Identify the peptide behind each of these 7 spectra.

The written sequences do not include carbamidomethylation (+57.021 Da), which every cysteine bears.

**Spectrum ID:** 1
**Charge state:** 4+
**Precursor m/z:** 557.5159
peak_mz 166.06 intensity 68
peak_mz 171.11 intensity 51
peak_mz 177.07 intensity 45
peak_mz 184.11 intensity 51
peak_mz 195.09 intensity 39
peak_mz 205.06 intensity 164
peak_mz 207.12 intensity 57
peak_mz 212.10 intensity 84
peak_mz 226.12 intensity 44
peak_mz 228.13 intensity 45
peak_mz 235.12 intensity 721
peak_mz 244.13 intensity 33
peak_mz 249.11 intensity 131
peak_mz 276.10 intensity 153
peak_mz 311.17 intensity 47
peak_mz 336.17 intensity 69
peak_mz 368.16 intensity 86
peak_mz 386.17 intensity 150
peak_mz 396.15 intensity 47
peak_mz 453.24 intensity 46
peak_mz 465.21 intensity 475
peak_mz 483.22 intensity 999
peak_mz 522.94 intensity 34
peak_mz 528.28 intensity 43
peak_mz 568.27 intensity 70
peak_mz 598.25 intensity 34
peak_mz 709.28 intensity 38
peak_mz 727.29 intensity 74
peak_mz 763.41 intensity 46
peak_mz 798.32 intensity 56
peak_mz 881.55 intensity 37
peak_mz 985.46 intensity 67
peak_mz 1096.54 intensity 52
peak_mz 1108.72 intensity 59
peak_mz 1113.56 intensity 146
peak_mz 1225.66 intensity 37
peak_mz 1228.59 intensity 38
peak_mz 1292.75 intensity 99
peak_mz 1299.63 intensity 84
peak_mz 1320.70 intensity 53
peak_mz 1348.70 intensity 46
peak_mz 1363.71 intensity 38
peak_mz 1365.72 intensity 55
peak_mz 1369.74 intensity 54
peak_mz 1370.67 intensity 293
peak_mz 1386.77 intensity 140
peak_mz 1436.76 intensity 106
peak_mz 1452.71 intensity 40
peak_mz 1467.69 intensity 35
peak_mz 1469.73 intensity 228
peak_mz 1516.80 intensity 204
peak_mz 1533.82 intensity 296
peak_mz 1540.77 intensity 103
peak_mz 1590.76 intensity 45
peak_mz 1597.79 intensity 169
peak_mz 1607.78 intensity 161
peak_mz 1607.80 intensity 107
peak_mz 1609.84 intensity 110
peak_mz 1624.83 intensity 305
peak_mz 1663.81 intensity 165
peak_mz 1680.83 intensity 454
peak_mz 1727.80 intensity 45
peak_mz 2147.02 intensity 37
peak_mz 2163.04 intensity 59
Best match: M[+15.9949]GAVAADKGKKNAGNAEDPHTE
P(correct): 0.90
Lower-ranked matches: none
Molecular formula: C90H147N29O35S | Calculated mass: 2226.0335 Da | Share of listed intensity explained: 44% | Cleavages seen: 9 of 21 | Organism: Homo sapiens
Annotation: y2+ (249.11), y3+ (386.17), y4+ (483.22), y5+ (598.25), y6+ (727.29), y7+ (798.32), y14+ (1467.69), b2+ (205.06), b3+ (276.10), y3-H2O+ (368.16), y4-H2O+ (465.21), y6-H2O+ (709.28), b3-CH4SO+ (212.10), b4-CH4SO+ (311.17), b6-CH4SO+ (453.24), b7-CH4SO+ (568.27), b11-H2O++ (528.28), b15-CH4SO+ (1365.72), b16-CH4SO+ (1436.76), b18-CH4SO+ (1680.83), b18-NH3+ (1727.80), a2+ (177.07), int(GAV) (228.13), int(PHT) (336.17)

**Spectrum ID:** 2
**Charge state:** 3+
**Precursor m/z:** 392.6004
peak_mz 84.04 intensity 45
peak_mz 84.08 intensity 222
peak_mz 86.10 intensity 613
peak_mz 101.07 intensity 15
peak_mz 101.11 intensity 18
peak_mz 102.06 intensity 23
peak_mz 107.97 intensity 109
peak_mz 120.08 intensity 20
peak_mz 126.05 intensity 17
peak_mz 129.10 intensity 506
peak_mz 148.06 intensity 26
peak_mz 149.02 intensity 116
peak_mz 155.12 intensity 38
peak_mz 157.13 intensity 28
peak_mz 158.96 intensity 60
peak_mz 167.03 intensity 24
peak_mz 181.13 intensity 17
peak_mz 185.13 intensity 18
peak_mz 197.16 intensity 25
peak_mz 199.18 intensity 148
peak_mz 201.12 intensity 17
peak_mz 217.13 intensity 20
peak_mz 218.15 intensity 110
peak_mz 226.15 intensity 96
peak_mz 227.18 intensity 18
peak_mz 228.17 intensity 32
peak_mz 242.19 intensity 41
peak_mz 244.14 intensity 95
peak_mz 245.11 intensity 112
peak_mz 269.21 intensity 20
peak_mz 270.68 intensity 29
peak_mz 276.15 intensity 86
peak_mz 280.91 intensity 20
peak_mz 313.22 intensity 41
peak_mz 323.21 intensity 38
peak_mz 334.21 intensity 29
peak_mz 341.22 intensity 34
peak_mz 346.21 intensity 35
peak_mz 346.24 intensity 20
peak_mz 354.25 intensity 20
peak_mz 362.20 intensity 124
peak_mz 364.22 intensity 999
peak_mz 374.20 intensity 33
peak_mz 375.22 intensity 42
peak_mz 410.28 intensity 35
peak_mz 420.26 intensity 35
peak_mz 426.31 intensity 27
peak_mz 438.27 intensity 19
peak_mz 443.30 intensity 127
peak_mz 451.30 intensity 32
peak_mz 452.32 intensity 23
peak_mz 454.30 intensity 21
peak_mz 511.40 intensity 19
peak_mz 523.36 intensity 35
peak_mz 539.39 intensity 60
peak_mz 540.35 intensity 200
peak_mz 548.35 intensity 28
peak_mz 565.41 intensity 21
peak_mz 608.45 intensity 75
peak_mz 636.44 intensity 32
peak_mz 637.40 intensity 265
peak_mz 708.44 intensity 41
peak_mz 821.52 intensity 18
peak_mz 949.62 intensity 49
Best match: IIKLAPPPKKA
P(correct): 0.99
Lower-ranked matches: none
Molecular formula: C57H102N14O12 | Calculated mass: 1174.7802 Da | Share of listed intensity explained: 44% | Cleavages seen: 8 of 10 | Organism: Homo sapiens
Annotation: y2+ (218.15), y3+ (346.24), y4+ (443.30), y5+ (540.35), y5++ (270.68), y6+ (637.40), y7+ (708.44), y8+ (821.52), y9+ (949.62), b2+ (227.18), b5+ (539.39), b6+ (636.44), y2-NH3+ (201.12), y7-NH3++ (346.21), a2+ (199.18), a5+ (511.40), a6+ (608.45), int(KLA) (313.22), int(PPK) (323.21), int(PKK) (354.25), int(KLAP) (410.28), int(PPPK) (420.26), int(IKLA) (426.31), int(PPKK) (451.30), int(PPPKK) (548.35), imm. K-NH3 (84.08), imm. L/I (86.10), imm. K (101.11)

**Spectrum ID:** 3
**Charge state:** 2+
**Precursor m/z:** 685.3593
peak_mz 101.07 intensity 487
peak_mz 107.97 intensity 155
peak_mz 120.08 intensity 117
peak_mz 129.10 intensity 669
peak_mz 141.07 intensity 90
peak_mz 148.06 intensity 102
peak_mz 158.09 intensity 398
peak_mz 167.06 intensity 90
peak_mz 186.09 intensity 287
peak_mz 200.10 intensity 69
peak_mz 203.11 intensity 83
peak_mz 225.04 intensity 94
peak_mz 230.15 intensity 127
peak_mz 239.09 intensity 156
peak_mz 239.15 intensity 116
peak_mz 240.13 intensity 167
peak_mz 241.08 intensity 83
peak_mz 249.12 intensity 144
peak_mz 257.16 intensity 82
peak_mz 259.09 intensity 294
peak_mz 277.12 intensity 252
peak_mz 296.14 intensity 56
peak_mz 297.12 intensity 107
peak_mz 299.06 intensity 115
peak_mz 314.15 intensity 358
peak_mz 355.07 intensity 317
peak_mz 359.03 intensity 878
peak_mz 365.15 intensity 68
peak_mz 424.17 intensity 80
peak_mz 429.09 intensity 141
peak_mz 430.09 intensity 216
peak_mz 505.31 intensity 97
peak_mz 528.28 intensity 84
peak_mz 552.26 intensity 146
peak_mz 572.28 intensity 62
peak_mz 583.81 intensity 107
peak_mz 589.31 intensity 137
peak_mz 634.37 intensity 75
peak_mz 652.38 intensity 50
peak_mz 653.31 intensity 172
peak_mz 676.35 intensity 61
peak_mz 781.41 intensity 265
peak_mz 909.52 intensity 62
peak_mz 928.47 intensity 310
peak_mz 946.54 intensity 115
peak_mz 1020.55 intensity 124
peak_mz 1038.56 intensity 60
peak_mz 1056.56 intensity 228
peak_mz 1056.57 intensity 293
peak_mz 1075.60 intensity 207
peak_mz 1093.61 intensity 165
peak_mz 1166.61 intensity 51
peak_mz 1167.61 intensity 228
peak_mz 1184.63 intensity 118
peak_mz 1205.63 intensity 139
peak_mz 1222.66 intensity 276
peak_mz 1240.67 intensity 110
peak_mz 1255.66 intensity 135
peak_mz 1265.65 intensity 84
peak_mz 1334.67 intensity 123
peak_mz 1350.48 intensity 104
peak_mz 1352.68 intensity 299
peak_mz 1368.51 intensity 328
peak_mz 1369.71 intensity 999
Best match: NAQKFKTKFEE
P(correct): 0.99
Lower-ranked matches: none
Molecular formula: C62H96N16O19 | Calculated mass: 1368.7038 Da | Share of listed intensity explained: 52% | Cleavages seen: 10 of 10 | Organism: Homo sapiens
Annotation: y1+ (148.06), y3+ (424.17), y4+ (552.26), y5+ (653.31), y6+ (781.41), y7+ (928.47), y8+ (1056.57), y9+ (1184.63), y10+ (1255.66), b2+ (186.09), b3+ (314.15), b5+ (589.31), b8+ (946.54), b9+ (1093.61), b10+ (1222.66), y2-H2O+ (259.09), y8-H2O+ (1038.56), y9-NH3+ (1167.61), y9-H2O++ (583.81), b3-H2O+ (296.14), b3-NH3+ (297.12), b5-NH3+ (572.28), b9-H2O+ (1075.60), b10-NH3+ (1205.63), a2+ (158.09), p-H2O++ (676.35), p+ (1369.71), int(KFKT) (505.31), imm. Q (101.07), imm. F (120.08)

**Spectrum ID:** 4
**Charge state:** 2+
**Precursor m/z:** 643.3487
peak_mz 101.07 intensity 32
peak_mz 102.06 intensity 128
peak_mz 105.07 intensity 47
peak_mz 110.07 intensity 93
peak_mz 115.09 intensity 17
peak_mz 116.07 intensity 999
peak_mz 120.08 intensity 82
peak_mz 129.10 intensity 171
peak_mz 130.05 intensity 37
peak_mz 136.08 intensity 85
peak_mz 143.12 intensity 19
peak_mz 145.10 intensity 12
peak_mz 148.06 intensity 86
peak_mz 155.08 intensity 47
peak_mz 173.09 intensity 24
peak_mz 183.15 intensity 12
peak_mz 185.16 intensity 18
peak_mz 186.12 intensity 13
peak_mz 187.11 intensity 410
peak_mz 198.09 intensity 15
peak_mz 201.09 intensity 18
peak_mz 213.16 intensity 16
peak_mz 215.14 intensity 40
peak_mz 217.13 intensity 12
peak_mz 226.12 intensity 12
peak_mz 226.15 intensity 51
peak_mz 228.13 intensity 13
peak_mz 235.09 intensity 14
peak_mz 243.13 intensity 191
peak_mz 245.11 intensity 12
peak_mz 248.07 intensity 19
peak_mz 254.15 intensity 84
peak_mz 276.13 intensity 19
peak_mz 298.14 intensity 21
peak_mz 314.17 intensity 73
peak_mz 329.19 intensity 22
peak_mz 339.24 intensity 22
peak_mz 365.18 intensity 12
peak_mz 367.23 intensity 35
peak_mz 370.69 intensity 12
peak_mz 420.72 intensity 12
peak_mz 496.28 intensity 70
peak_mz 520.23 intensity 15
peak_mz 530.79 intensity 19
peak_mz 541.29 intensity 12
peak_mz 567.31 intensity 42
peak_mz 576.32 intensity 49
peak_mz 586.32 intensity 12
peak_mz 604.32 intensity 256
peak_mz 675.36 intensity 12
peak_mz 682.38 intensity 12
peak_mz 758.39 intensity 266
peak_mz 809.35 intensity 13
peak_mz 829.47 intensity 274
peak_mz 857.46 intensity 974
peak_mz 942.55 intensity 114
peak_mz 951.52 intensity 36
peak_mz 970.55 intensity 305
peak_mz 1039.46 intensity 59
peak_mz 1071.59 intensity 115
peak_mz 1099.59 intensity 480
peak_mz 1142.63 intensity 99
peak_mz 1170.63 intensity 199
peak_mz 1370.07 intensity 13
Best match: TARFQPGVLEAP
P(correct): 0.99
Lower-ranked matches: none
Molecular formula: C58H92N16O17 | Calculated mass: 1284.6826 Da | Share of listed intensity explained: 86% | Cleavages seen: 8 of 11 | Organism: Homo sapiens
Annotation: y1+ (116.07), y2+ (187.11), y7+ (682.38), b2+ (173.09), b3+ (329.19), b5+ (604.32), b7+ (758.39), b8+ (857.46), b9+ (970.55), b10+ (1099.59), b11+ (1170.63), y3-H2O+ (298.14), y6-H2O+ (567.31), b2-H2O+ (155.08), b7-H2O++ (370.69), b8-NH3++ (420.72), b10-H2O++ (541.29), a2+ (145.10), a5+ (576.32), a8+ (829.47), a9+ (942.55), a10+ (1071.59), a11+ (1142.63), int(VL-CO) (185.16), int(EA) (201.09), int(VL) (213.16), int(LE-CO) (215.14), int(QP) (226.12), int(LE) (243.13), int(PGV) (254.15), int(FQ) (276.13), int(LEA) (314.17), int(PGVL) (367.23), int(PGVLE) (496.28), imm. Q (101.07), imm. E (102.06), imm. F (120.08)

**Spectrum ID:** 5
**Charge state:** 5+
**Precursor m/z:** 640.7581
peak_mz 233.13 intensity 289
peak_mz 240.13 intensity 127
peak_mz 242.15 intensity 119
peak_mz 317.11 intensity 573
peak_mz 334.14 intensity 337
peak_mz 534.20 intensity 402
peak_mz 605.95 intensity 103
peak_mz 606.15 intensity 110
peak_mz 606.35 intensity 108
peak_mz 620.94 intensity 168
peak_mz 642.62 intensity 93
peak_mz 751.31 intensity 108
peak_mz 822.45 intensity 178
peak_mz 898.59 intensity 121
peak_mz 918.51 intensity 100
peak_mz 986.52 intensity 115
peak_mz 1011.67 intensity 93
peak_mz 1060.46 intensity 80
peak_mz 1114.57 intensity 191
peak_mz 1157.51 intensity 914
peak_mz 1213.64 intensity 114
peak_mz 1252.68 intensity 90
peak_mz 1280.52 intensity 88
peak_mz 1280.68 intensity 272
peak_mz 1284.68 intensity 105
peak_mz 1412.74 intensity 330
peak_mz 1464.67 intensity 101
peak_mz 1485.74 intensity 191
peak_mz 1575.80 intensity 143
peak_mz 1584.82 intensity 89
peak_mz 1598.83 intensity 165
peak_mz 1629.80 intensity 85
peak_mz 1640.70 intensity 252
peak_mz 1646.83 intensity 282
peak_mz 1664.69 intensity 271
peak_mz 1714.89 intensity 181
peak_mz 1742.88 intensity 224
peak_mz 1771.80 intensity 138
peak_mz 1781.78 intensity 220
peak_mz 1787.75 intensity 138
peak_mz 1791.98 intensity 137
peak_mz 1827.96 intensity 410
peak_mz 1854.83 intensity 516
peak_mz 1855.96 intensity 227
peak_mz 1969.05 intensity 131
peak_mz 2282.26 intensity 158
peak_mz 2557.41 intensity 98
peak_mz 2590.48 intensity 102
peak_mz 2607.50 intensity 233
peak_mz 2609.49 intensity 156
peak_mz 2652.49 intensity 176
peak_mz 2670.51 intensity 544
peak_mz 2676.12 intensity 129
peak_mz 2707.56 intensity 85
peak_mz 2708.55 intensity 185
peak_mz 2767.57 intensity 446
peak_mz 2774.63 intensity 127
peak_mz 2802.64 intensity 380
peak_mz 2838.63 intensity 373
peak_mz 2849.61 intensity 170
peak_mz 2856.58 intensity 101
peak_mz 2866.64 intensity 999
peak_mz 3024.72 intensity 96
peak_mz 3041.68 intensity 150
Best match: GTVLDDSRARGKPM[+15.9949]ELIIGKKFKLPVWE
P(correct): 0.90
Lower-ranked matches: none
Molecular formula: C145H239N39O40S | Calculated mass: 3198.7587 Da | Share of listed intensity explained: 39% | Cleavages seen: 10 of 27 | Organism: Homo sapiens
Annotation: y2+ (334.14), y7+ (918.51), y26+ (3041.68), b15+ (1629.80), b16+ (1742.88), b17+ (1855.96), b18+ (1969.05), b21+ (2282.26), b23+ (2557.41), b24+ (2670.51), b25+ (2767.57), b26+ (2866.64), b3-H2O+ (240.13), b17-CH4SO+ (1791.98), b24-H2O+ (2652.49), b26-CH4SO+ (2802.64), b26-NH3+ (2849.61), a16+ (1714.89), a17+ (1827.96), a26+ (2838.63)

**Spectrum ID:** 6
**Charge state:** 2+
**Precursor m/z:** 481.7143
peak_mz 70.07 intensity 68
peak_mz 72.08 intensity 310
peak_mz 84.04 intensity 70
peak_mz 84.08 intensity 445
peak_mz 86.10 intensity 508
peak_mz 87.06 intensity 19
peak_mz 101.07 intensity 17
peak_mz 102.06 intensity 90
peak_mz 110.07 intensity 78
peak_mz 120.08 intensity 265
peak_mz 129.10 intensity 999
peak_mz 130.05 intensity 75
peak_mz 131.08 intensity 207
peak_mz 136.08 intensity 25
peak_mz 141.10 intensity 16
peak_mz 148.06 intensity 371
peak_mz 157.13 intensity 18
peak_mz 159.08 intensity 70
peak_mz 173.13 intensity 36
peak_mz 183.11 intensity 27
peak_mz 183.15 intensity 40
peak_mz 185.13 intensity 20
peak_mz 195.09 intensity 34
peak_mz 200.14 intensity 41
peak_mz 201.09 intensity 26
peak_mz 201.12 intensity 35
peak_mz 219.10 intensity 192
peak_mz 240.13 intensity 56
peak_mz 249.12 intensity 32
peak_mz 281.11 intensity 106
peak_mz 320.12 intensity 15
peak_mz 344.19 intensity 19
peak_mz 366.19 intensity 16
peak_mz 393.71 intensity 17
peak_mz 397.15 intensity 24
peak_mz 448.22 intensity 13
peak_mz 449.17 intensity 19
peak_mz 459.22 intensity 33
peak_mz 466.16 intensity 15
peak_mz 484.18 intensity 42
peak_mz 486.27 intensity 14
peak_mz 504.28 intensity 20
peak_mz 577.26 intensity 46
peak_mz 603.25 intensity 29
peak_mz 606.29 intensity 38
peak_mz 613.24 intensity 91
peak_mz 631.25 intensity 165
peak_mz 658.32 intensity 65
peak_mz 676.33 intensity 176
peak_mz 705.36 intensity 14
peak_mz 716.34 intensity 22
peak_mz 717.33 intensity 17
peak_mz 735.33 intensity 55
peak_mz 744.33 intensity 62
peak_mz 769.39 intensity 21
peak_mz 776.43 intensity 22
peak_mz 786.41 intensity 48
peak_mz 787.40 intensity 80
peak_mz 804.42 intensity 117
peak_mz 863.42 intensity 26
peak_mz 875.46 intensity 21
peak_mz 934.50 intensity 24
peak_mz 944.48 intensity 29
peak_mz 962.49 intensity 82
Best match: HGSDSFLAE
P(correct): 0.99
Lower-ranked matches: none
Molecular formula: C41H59N11O16 | Calculated mass: 961.4141 Da | Share of listed intensity explained: 37% | Cleavages seen: 6 of 8 | Organism: Homo sapiens
Annotation: y1+ (148.06), y2+ (219.10), b2+ (195.09), b4+ (397.15), b5+ (484.18), b6+ (631.25), b7+ (744.33), y1-H2O+ (130.05), y2-H2O+ (201.09), b5-H2O+ (466.16), b6-H2O+ (613.24), a6+ (603.25), a7+ (716.34), imm. E-H2O (84.04), imm. L/I (86.10), imm. E (102.06), imm. H (110.07), imm. F (120.08)

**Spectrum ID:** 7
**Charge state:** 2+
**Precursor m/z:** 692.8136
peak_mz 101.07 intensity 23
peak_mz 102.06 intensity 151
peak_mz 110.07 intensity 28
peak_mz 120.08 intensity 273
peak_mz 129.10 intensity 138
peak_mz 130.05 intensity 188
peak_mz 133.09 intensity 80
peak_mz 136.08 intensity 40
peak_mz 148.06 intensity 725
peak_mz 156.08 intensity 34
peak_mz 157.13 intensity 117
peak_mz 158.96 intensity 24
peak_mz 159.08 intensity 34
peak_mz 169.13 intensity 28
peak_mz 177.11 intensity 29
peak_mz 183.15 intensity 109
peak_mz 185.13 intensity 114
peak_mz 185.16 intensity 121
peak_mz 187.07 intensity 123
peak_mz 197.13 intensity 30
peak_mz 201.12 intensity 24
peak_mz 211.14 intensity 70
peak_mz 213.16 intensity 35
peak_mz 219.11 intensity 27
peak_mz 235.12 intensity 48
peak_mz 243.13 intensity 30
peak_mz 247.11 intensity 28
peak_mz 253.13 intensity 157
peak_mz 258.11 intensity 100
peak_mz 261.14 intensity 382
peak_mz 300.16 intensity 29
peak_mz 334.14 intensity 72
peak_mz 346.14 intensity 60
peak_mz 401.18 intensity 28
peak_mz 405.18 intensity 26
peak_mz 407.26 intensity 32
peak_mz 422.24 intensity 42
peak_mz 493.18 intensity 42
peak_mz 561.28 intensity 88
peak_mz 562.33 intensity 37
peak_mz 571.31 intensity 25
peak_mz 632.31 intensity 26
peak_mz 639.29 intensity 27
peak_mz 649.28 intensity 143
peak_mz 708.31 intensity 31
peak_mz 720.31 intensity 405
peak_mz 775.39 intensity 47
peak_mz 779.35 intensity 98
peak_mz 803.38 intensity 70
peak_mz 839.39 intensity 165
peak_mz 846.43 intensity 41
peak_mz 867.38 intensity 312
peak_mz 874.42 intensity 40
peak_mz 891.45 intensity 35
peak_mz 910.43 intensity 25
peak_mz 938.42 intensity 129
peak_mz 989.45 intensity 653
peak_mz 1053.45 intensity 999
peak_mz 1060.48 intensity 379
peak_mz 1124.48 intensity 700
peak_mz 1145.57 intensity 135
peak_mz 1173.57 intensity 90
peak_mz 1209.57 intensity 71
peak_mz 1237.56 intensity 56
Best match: [-17.0265]-QYAM[+15.9949]RAFADALE
P(correct): 0.99
Lower-ranked matches: none
Molecular formula: C61H89N15O20S | Calculated mass: 1383.6129 Da | Share of listed intensity explained: 81% | Cleavages seen: 9 of 11 | Organism: Homo sapiens
Annotation: y1+ (148.06), y2+ (261.14), b3+ (346.14), b4+ (493.18), b5+ (649.28), b6+ (720.31), b7+ (867.38), b8+ (938.42), b9+ (1053.45), b10+ (1124.48), b11+ (1237.56), y1-H2O+ (130.05), y2-H2O+ (243.13), b7-CH4SO+ (803.38), b8-CH4SO+ (874.42), b9-CH4SO+ (989.45), b10-CH4SO+ (1060.48), b11-CH4SO+ (1173.57), a2+ (247.11), a7+ (839.39), a8+ (910.43), a11+ (1209.57), int(AL-CO) (157.13), int(AD-CO) (159.08), int(AL) (185.13), int(AD) (187.07), int(AF) (219.11), int(ADA) (258.11), int(DAL) (300.16), int(FAD) (334.14), int(AFAD) (405.18), imm. Q (101.07), imm. E (102.06), imm. F (120.08), imm. Y (136.08)

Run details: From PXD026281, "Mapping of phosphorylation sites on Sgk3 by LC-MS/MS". The analysed material came from Homo sapiens. The study maps phosphorylation sites on recombinant human Sgk3 kinase purified from two expression hosts, insect Sf9 cells and human HEK 293T cells, to check stimulation loop, turn motif and hydrophobic motif phosphorylation. Each purified protein was digested with GluC and analysed by LC-MS/MS. Sample conditions: strain: HEK 293T cells (expression host); material: purified recombinant Sgk3 protein; extract: GluC digest. The proteins had been digested by Glu-C. The mass spectrometer was Q Exactive. These are deconvoluted peaks, so an ion of higher charge, the precursor included, can appear at its 1+ m/z.